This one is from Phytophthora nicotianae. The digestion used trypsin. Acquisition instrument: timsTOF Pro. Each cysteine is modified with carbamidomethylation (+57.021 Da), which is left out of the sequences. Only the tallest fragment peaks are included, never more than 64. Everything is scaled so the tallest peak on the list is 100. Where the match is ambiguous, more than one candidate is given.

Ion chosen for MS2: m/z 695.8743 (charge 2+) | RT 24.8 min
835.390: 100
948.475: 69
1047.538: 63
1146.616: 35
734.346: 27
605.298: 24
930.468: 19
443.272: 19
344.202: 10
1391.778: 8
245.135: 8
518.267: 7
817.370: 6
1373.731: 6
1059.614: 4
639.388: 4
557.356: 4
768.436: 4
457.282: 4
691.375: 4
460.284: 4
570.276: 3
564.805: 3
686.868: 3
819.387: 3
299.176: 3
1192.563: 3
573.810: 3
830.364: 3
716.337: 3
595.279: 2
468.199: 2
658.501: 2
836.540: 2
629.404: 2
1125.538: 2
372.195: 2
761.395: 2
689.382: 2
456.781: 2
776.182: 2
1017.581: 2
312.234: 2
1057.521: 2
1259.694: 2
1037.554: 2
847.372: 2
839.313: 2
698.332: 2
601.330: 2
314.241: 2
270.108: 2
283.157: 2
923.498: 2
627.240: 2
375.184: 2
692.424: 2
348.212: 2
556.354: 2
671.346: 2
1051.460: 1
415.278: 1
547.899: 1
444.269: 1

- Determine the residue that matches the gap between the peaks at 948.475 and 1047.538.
  The match is valine (V): gap 99.063, residue mass 99.068.

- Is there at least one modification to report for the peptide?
  None to report.

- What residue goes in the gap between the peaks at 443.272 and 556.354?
  The spacing comes out at 113.082. That corresponds to leucine or isoleucine (L/I), residue mass 113.084.

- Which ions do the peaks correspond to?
  518.267 (y(5)), 605.298 (y(6)), 734.346 (y(7)), 835.390 (y(8)), 948.475 (y(9)), 1047.538 (y(10)), 1146.616 (y(11)), 573.810 (y(11) 2+), 1259.694 (y(12)), 245.135 (b(2)), 344.202 (b(3)), 443.272 (b(4)), 556.354 (b(5)), 716.337 (y(7)-H2O), 817.370 (y(8)-H2O), 930.468 (y(9)-H2O), 564.805 (y(11)-H2O 2+), 639.388 (b(6)-H2O), 768.436 (b(7)-H2O), 686.868 (prec-H2O 2+)

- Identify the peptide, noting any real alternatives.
  * MIVVLTESGNTAR | confident, 99%

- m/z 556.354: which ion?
  That's b(5) at m/z 556.354, in other words the first 5 residues (MIVVL), charge 1+.